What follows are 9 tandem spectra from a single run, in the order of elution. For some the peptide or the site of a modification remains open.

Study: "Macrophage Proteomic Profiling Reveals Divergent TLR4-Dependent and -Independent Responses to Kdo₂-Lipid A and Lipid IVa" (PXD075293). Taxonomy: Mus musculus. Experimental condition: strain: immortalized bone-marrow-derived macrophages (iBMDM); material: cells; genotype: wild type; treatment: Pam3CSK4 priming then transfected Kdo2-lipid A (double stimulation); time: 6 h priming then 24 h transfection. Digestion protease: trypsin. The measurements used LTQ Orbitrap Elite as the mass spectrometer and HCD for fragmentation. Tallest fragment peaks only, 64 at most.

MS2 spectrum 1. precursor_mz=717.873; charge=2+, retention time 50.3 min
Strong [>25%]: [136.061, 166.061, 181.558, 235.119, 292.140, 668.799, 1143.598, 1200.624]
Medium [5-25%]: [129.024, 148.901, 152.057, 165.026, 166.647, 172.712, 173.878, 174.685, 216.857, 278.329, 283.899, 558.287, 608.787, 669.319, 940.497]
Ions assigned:
558.287	y4
940.497	y8
1200.624	y10 +PY
235.119	b2 +PH
Peptide call: PHPYPALTPE(+57.02)QK
Confidence: 0.35

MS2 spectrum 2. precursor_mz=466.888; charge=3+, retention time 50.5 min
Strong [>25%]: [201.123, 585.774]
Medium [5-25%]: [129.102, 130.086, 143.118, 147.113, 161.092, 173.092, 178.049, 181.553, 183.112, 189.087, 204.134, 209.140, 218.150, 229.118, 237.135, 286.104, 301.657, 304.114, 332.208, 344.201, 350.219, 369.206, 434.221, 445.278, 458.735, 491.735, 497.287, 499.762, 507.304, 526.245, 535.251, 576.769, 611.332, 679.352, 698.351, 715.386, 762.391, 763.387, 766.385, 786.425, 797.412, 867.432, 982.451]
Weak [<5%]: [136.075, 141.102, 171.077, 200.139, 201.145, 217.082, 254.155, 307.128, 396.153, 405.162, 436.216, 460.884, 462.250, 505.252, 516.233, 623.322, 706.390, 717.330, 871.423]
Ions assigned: none made
Peptide call: unidentified

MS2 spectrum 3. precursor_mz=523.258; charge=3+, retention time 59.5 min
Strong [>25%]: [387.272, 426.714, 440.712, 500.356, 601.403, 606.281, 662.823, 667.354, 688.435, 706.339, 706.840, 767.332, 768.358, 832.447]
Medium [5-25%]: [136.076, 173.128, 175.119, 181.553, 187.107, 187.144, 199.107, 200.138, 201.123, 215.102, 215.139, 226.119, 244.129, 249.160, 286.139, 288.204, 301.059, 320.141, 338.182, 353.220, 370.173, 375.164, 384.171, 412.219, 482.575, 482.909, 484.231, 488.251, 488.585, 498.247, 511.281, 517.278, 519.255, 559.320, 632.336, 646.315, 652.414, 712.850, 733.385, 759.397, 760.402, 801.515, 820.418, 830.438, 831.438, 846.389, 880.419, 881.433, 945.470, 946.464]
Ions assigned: none made
Peptide call: unassigned

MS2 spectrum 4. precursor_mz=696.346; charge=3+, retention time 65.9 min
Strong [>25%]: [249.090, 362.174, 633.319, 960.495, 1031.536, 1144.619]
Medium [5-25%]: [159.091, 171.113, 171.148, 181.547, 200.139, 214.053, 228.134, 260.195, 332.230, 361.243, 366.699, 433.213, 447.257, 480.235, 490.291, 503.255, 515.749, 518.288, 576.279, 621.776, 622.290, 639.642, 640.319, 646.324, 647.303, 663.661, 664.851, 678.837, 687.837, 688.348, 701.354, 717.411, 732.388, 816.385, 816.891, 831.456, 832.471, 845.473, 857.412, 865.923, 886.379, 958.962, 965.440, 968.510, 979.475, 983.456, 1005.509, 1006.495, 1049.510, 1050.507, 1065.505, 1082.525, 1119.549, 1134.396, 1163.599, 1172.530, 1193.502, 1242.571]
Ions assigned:
332.230	y2 +K(+57.02)K
447.257	y3 +D
518.288	y4 +A
633.319	y5 +D
732.388	y6 +V
366.699	y6++
845.473	y7 +L
1005.509	y8 +C(+57.02)
503.255	y8++
816.385	y14++
865.923	y15++ +V
958.962	y16++ +W
639.642	y16+++
171.113	b2 +VA
983.456	b9
1082.525	b10 +V
1242.571	b11 +C(+57.02)
621.776	b11++
857.412	y15-NH3++
965.440	b9-H2O
159.091	immonium W
816.891	y14++ iso1
Peptide call: VAWVSHDSTVC(+57.02)LVDADK(+57.02)K
Confidence: 0.65
Other candidates: VAWVSHDSTVC(+57.02)LVDADKK(+57.02) (0.05)

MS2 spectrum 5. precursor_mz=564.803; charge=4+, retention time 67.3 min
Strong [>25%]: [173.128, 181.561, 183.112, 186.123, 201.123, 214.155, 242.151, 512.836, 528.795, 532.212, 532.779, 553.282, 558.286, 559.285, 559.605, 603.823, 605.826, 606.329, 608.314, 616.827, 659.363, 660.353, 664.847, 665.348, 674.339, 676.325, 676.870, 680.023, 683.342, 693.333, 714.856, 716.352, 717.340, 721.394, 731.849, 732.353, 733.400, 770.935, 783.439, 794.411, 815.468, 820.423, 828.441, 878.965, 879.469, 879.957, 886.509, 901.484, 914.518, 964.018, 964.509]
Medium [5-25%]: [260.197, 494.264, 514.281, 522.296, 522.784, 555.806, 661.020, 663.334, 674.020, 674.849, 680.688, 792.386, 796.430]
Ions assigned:
608.314	y9++
664.847	y10++ +L
721.394	y11++ +I
770.935	y12++ +V
514.281	y12+++
828.441	y13++ +D
878.965	y14++ +T
964.018	y16++ +GL
201.123	b2 +VT
716.352	b7
183.112	b2-H2O
173.128	a2
665.348	y10++ iso1
879.469	y14++ iso1
Peptide call: VTEGLTDVILYHQPDDK(+57.02)KK
Confidence: 0.10
Other candidates: VTEGLTDVILYH(+57.02)QPDDKKK (0.10); VTEGLTDVILYHQPDDKK(+57.02)K (0.10)

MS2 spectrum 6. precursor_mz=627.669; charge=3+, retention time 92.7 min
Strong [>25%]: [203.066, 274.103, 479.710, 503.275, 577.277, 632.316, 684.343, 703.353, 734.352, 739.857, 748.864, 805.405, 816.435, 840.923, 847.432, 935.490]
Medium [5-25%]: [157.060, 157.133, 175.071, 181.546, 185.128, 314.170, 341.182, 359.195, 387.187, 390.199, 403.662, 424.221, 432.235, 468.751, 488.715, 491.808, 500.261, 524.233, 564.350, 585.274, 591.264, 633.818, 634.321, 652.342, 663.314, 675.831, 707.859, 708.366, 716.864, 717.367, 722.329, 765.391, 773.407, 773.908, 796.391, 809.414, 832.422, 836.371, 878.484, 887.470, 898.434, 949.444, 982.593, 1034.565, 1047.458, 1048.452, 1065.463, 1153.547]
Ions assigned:
390.199	y3 +GE(+57.02)K
663.314	y5 +C(+57.02)I
734.352	y6 +A
847.432	y7 +I
424.221	y7++
708.366	b7
765.391	b8 +G
878.484	b9 +L
935.490	b10 +G
1034.565	b11 +V
Peptide call: VSHALAEGLGVIAC(+57.02)IGE(+57.02)K
Confidence: 0.50
Other candidates: VSHALAEGLGVIAC(+57.02)IGEK(+57.02) (0.25)

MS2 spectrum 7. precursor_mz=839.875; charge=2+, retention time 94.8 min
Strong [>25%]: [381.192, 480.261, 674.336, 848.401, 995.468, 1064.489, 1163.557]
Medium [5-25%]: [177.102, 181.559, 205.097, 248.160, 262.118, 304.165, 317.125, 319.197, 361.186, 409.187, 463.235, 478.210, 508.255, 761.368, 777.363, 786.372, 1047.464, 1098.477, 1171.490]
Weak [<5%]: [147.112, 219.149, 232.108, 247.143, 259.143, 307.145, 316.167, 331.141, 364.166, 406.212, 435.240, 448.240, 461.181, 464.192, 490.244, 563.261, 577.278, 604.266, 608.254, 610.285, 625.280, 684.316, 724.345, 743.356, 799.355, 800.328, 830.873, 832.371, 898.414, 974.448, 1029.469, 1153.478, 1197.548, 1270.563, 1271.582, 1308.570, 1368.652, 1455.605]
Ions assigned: none made
Peptide call: no confident match

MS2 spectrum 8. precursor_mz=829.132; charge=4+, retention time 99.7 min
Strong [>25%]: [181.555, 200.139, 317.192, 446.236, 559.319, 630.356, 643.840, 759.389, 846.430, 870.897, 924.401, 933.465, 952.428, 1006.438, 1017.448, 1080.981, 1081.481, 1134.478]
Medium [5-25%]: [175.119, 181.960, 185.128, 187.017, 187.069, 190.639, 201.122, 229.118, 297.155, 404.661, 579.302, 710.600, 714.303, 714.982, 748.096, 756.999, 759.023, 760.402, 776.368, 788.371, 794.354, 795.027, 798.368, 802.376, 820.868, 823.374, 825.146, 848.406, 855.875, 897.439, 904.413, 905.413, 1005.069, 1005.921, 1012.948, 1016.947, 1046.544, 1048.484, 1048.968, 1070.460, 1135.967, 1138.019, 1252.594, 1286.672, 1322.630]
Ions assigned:
175.119	y1 +R
317.192	y3 +AA
446.236	y4 +E
559.319	y5 +L
630.356	y6 +A
759.389	y7 +E
846.430	y8 +S
933.465	y9 +S
1046.544	y10 +L
798.368	y14++
1081.481	y28+++
200.139	b2 +AK
802.376	b14++
924.401	b16++ +DE
1005.921	b17++ +Y
1070.460	b18++ +E
1134.478	b19++ +Q
794.354	b20+++ +L
823.374	b21+++ +S
579.302	y11-NH3++
1252.594	b11-H2O
185.128	int AL
201.122	int LS
Peptide call: AKVDEFP(+15.99)LC(+57.02)GHM(+15.99)VSDEYEQLSSEALEAAR
Confidence: 0.35
Other candidates: AKVDEFPLC(+57.02)GH(+15.99)M(+15.99)VSDEYEQLSSEALEAAR (0.30)

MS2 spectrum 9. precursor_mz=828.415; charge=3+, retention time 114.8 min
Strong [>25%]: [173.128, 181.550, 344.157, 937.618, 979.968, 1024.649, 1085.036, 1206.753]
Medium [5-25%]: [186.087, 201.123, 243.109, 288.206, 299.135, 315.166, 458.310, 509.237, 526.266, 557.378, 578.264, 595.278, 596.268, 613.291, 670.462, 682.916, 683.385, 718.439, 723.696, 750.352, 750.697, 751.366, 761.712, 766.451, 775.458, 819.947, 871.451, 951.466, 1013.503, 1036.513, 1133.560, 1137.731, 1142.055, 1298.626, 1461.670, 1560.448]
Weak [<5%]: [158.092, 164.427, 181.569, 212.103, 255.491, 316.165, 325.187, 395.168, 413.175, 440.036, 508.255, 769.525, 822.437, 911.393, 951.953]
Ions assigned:
683.385	y5
1013.503	y8 +TND
1298.626	y11 +GEV
1461.670	y12 +Y
951.466	y16++
979.968	y17++ +G
1036.513	y18++ +L
1085.036	y19++ +P
723.696	y19+++
1142.055	y20++ +N
761.712	y20+++
201.123	b2 +SI
315.166	b3 +N
1133.560	y20-NH3++
613.291	b12-NH3++
173.128	a2
325.187	int INP
Peptide call: SINPLGGFVHYGEVTNDFIM(+31.99)LK
Confidence: 0.40